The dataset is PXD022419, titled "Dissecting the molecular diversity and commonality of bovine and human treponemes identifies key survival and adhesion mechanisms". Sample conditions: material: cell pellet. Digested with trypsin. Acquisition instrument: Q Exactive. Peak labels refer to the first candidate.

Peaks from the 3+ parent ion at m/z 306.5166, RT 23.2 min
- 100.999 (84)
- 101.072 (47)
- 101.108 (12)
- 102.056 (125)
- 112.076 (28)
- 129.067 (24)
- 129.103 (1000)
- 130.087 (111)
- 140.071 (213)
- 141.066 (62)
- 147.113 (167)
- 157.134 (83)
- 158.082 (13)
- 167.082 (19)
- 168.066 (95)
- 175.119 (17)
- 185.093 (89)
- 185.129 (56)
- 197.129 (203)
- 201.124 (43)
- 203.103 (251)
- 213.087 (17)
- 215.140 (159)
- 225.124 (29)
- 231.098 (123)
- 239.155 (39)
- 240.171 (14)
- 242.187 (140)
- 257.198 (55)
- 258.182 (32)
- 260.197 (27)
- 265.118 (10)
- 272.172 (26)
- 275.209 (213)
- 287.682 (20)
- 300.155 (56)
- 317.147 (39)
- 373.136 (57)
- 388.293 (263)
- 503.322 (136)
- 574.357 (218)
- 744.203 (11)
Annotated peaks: 129.103 [y1-H2O] | 388.293 [y3] | 203.103 [a2] | 574.357 [y5] | 275.209 [y2] | 147.113 [y1] | 503.322 [y4] | 102.056 [E immonium] | 231.098 [b2] | 130.087 [y1-NH3] | 300.155 [int(LAD)] | 257.198 [y2-H2O] | 258.182 [y2-NH3] | 287.682 [y5++] | 213.087 [b2-H2O] | 101.108 [K immonium]
Call: TELADLKK (0.99)
Modified residues: none
Molecular formula: C40H72N10O14
Calculated monoisotopic mass: 916.5229 Da
Precursor error: +5.5 ppm
Cleavages seen: 6 of 7
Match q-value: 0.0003
Precursor neutral mass: 916.528 Da
Order not shown by the fragments: T1-E2